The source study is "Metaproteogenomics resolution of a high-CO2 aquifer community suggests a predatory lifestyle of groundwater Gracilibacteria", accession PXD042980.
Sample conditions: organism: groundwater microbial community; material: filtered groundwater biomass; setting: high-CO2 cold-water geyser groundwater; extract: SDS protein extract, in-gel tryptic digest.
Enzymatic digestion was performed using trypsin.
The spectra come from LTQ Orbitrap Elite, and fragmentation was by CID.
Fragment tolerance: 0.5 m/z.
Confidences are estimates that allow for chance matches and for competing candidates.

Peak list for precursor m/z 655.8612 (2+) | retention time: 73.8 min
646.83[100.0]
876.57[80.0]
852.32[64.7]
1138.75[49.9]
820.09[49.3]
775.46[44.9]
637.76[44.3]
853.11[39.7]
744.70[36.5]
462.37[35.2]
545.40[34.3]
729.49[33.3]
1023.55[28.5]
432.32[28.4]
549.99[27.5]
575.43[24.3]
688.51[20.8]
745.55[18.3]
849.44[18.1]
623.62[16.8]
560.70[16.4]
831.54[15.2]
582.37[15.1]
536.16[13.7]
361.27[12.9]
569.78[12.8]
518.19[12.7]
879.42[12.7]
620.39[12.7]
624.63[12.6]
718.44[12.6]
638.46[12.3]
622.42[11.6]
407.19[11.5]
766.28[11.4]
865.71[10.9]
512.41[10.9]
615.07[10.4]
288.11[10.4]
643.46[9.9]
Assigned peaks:
288.11,b3
407.19,a4
432.32,y4
512.41,y9²⁺
545.40,y5
569.78,y10²⁺
582.37,b5
620.39,y11²⁺
646.83,precursor-H2O²⁺
729.49,y7
766.28,b7
876.57,y8
879.42,b8
1023.55,y9
1138.75,y10
Proposed sequence: ATDFM(ox)AILTAIK
Reliability: probable, 90%
Calculated monoisotopic mass: 1309.6952 Da
Precursor error: +9.7 ppm
Bonds covered: 7 of 11
Precursor neutral mass: 1309.708 Da
Order taken from the database: A6-I7, T9-K12